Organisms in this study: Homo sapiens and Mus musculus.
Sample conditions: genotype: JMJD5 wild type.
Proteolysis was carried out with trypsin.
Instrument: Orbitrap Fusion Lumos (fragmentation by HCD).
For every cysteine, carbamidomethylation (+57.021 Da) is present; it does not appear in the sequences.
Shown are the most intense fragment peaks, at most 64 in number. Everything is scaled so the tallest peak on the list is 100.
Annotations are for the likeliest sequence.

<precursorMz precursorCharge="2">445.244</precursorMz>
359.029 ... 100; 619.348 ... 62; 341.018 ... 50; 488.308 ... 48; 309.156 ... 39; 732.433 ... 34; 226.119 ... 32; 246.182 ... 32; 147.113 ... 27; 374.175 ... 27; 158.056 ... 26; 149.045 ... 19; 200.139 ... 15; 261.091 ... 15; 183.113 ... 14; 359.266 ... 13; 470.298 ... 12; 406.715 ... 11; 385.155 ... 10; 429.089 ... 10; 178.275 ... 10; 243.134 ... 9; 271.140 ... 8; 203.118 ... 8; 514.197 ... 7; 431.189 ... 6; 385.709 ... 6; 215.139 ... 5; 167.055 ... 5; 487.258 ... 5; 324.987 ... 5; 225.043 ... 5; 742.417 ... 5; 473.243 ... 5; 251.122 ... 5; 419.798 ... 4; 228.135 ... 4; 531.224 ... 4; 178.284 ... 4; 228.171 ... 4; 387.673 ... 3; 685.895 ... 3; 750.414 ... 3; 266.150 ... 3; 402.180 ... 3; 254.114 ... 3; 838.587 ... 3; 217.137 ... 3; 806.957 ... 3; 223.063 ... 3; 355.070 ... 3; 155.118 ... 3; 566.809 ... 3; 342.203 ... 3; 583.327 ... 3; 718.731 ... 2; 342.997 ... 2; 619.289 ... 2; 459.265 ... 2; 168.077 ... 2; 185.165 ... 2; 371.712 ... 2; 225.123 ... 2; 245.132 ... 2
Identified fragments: y1 at 147.113; y2 at 246.182; y3 at 359.266; y4 at 488.308; y5 at 619.348; y6 at 732.433; b1 at 158.056; b2 at 271.140; b3 at 402.180; b4 at 531.224; y2-H2O at 228.171; y4-H2O at 470.298; b2-NH3 at 254.114; b3-NH3 at 385.155; b4-NH3 at 514.197; int EIV at 342.203; int LME at 374.175; int MEIV at 473.243; int LMEI at 487.258
Best match: [Carbamyl]-NLMEIVK, highly likely, 85%
Modified residues: carbamylation on the N-terminus; Calculated mass: 888.4739 Da; Explained intensity: 43%; Backbone bonds with an ion: 6 of 6; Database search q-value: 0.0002; Observed mass: 888.473 Da; Residues the ladder does not order: none